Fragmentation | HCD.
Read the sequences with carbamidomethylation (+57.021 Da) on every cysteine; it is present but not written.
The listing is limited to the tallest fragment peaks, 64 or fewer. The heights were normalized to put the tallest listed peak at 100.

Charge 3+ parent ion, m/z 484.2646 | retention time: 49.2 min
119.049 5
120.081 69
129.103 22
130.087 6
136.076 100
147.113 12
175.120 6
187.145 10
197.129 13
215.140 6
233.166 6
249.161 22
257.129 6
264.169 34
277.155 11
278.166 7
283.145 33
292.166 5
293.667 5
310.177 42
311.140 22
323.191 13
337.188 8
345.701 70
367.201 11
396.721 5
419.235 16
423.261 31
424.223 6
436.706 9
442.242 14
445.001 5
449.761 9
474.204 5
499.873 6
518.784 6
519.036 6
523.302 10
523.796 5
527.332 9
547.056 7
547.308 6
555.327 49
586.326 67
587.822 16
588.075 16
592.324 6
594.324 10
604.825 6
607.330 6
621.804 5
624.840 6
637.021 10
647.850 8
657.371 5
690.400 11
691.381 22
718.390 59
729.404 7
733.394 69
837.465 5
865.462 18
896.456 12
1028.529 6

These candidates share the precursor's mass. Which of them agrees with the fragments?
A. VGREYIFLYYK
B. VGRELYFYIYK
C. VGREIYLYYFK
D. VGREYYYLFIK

B.

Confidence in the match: almost certain
Fragment matches: imm(Y) = 136.076; y5+ = 733.394; imm(F) = 120.081; y4+ = 586.326; b6+ = 718.390; b5+ = 555.327; y2+ = 310.177; internal-YF-CO = 283.145; y3+ = 423.261; a2+ = 129.103; internal-YF = 311.140; internal-LY-CO = 249.161; b7+ = 865.462; b4+ = 442.242; y6+ = 896.456; y1+ = 147.113; y5++ = 367.201; internal-LY = 277.155; a6+ = 690.400; a5+ = 527.332; y9++ = 647.850; b5++ = 278.166; internal-LYF = 424.223; y1-NH3+ = 130.087; b8+ = 1028.529; y4++ = 293.667; y2-H2O+ = 292.166; a7+ = 837.465; internal-YFY = 474.204